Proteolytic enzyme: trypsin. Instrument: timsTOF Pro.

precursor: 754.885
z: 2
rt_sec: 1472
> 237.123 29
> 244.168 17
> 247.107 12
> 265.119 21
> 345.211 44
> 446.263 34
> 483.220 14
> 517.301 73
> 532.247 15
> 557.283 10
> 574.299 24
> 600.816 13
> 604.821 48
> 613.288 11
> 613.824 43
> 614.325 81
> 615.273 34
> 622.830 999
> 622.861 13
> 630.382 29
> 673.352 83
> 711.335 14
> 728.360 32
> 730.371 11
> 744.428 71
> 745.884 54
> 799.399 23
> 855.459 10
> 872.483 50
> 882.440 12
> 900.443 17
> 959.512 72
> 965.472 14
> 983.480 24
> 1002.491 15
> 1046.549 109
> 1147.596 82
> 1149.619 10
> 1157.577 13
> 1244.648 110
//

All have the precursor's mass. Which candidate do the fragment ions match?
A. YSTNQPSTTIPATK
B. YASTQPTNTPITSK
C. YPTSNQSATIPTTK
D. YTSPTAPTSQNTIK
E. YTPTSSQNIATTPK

Option E, YTPTSSQNIATTPK. Counting the matched b and y ions gives 2 for A, 1 for B, 4 for C, 5 for D and 15 for E.

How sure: 0.99
Labelled peaks: 237.123 is a2 | 244.168 is y2 | 247.107 is b2-H2O | 265.119 is b2 | 345.211 is y3 | 446.263 is y4 | 517.301 is y5 | 532.247 is b5-H2O | 574.299 is y11++ | 613.824 is y12-H2O++ | 614.325 is y12-NH3++ | 615.273 is PTSSQN internal | 622.830 is y12++ | 630.382 is y6 | 673.352 is y13++ | 744.428 is y7 | 745.884 is p-H2O++ | 855.459 is y8-NH3 | 872.483 is y8 | 959.512 is y9 | 1046.549 is y10 | 1147.596 is y11 | 1244.648 is y12